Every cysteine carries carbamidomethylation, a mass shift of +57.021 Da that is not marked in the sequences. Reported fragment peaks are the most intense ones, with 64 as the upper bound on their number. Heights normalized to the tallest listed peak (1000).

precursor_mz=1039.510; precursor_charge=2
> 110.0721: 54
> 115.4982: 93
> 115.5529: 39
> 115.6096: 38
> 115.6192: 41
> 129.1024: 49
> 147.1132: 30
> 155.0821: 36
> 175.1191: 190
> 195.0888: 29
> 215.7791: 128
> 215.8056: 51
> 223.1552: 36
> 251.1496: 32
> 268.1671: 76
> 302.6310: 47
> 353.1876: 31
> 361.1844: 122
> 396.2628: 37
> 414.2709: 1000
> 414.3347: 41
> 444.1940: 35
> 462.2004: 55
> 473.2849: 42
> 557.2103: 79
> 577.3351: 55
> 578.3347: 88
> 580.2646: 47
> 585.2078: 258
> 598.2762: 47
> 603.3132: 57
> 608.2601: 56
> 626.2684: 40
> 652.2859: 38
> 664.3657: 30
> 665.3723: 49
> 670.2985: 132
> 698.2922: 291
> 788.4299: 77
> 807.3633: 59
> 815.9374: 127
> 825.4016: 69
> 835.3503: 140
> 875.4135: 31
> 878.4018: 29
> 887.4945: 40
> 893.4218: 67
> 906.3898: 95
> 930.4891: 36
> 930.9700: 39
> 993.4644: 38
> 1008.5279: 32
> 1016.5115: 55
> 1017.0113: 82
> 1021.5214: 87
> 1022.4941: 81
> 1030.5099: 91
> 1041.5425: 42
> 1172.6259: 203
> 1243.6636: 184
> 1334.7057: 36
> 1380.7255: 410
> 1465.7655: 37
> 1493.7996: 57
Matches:
#1 MSGGDHIHAGT[Formyl]VVGKLEGER 85%
Intensity explained: 46%; Backbone bonds with an ion: 10 of 19; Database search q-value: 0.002
Marked peaks: 175.1191 [y1 +R] | 361.1844 [y3 +GE] | 603.3132 [y5 +LE] | 788.4299 [y7 +GK] | 887.4945 [y8 +V] | 1172.6259 [y11 +GT[Formyl]V] | 1243.6636 [y12 +A] | 1380.7255 [y13 +H] | 1493.7996 [y14 +I] | 815.9374 [y15++ +H] | 585.2078 [b6] | 698.2922 [b7 +I] | 835.3503 [b8 +H] | 906.3898 [b9 +A] | 557.2103 [a6] | 670.2985 [a7] | 1030.5099 [precursor-H2O++] | 223.1552 [internal HI-CO] | 251.1496 [internal HI] | 110.0721 [H immonium]

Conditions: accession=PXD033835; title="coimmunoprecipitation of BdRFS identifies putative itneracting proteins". Sample source (organism): Brachypodium distachyon. Enzyme: trypsin. Precursors were fragmented using HCD; instrument: Q Exactive HF.